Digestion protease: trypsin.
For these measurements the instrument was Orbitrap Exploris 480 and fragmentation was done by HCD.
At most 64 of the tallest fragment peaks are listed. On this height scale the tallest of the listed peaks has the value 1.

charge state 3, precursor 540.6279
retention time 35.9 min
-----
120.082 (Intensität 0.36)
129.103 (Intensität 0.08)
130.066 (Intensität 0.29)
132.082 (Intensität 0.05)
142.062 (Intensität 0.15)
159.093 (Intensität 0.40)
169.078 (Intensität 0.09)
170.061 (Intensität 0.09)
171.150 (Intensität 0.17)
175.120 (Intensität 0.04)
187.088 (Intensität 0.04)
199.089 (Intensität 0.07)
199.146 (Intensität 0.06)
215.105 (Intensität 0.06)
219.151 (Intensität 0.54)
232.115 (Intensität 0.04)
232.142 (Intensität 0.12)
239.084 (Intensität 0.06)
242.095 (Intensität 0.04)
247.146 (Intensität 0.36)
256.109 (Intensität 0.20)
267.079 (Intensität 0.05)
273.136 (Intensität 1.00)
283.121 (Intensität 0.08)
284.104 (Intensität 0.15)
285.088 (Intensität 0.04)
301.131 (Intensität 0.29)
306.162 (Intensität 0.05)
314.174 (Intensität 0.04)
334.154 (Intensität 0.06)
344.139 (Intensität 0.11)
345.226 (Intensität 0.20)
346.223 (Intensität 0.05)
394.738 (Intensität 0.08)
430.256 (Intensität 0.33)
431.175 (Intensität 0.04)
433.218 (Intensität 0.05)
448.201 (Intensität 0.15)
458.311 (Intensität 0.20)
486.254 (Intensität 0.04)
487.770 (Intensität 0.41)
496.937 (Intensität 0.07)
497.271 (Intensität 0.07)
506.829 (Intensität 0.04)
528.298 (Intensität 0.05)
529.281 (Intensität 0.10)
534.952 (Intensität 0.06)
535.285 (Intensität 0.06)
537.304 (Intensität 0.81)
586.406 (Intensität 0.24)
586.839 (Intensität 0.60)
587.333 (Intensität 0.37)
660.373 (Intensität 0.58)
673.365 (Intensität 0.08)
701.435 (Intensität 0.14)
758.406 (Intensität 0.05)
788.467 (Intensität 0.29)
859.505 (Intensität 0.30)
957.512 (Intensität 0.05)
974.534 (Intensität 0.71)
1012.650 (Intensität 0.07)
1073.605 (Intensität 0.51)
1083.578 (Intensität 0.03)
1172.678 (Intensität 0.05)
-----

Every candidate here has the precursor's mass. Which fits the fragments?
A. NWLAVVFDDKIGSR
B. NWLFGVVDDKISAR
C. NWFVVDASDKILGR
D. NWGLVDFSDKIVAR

Answer C: NWFVVDASDKILGR. b and y ions matched in the spectrum: 3 for A, 3 for B, 19 for C and 9 for D.

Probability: 0.99
Marked peaks:
- 273.14: a2
- 537.30: y10^2
- 974.53: y9
- 586.84: y11^2
- 660.37: y12^2
- 219.15: int. FV-CO
- 1073.61: y10
- 487.77: y9^2
- 159.09: imm. W
- 247.15: int. FV
- 120.08: imm. F
- 430.26: y8^2
- 859.51: y8
- 788.47: y7
- 301.13: b2
- 586.41: y5
- 345.23: y3
- 458.31: y4
- 171.15: int. VV-CO
- 284.10: b2-NH3
- 448.20: b3
- 701.44: y6
- 232.14: y2
- 394.74: y7^2
- 283.12: b2-H2O
- 215.11: int. VD
- 535.29: precursor-NH3^3 iso1
- 334.15: int. WF
- 199.15: int. VV
- 534.95: precursor-NH3^3
- 528.30: y10-H2O^2
- 1172.68: y11
- 306.16: int. WF-CO
- 957.51: y9-NH3
- 175.12: y1
- 314.17: int. VVD
- 431.18: b3-NH3